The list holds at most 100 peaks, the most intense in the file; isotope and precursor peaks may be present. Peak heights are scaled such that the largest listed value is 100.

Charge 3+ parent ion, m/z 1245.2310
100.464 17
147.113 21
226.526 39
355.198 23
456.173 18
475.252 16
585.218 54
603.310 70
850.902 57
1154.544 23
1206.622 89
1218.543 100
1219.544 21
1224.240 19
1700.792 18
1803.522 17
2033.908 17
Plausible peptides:
* [Acetyl]-SQDTEVDM[Oxidation]KDVELNELEPEKQPM[Oxidation]NAADGAAAGEK: 0.60
Marked peaks: 147.113 -> y1, 355.198 -> int PEK, 456.173 -> b4-H2O, 475.252 -> y5, 585.218 -> b5-H2O, 603.310 -> y7, 850.902 -> y17++, 1154.544 -> y13-CH4SO, 1218.543 -> y13, 1219.544 -> y13 isotope, 1700.792 -> y17

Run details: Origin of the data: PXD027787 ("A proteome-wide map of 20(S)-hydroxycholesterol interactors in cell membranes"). This one is from Mus musculus. Conditions of this sample: strain: NIH3T3; material: cell lysate; extract: biotinylated 20(S)-hydroxycholesterol probe pulldown. Enzyme: trypsin. For these spectra the fragmentation method was HCD.